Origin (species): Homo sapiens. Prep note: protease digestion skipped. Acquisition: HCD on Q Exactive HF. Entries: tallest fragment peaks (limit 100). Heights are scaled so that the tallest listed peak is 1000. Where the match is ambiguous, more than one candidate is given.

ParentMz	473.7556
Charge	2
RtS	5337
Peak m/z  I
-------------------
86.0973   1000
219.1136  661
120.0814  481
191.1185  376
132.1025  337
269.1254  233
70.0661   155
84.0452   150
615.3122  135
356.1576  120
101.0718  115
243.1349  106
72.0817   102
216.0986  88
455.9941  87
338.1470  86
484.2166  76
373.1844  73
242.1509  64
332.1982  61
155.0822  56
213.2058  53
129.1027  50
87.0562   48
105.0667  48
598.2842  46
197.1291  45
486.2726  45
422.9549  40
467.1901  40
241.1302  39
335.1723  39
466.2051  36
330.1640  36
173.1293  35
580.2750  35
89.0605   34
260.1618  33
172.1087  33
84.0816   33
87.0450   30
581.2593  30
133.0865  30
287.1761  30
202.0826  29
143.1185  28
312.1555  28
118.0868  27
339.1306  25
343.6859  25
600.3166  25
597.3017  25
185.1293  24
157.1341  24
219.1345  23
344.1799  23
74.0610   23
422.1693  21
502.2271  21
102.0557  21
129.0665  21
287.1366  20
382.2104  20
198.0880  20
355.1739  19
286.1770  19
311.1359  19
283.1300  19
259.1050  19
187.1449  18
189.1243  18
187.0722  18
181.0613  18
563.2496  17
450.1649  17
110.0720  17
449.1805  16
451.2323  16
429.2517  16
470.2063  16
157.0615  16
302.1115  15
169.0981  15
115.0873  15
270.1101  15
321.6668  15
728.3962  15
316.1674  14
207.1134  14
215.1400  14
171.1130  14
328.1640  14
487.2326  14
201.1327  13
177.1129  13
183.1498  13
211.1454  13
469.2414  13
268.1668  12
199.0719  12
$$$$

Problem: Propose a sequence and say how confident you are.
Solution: FALPGNSQL
Confidence: 0.99

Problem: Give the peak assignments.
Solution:
| m/z | ion |
|---|---|
| 70.0661 | imm(P) |
| 84.0452 | imm(Q-NH3) |
| 86.0973 | imm(L/I) |
| 87.0562 | imm(N) |
| 101.0718 | imm(Q) |
| 120.0814 | imm(F) |
| 132.1025 | y1 |
| 155.0822 | internal PG |
| 157.1341 | internal AL-CO |
| 183.1498 | internal LP-CO |
| 185.1293 | internal AL |
| 191.1185 | a2 |
| 198.0880 | internal SQ-H2O |
| 202.0826 | internal NS |
| 211.1454 | internal LP |
| 216.0986 | internal SQ |
| 219.1136 | b2 |
| 242.1509 | y2-H2O |
| 243.1349 | y2-NH3 |
| 259.1050 | internal GNS |
| 260.1618 | y2 |
| 268.1668 | internal LPG |
| 269.1254 | internal PGN |
| 330.1640 | y3-NH3 |
| 332.1982 | b3 |
| 356.1576 | internal PGNS |
| 382.2104 | internal LPGN |
| 429.2517 | b4 |
| 484.2166 | internal PGNSQ |
| 486.2726 | b5 |
| 597.3017 | y6-H2O |
| 598.2842 | y6-NH3 |
| 600.3166 | b6 |
| 615.3122 | y6 |
| 728.3962 | y7 |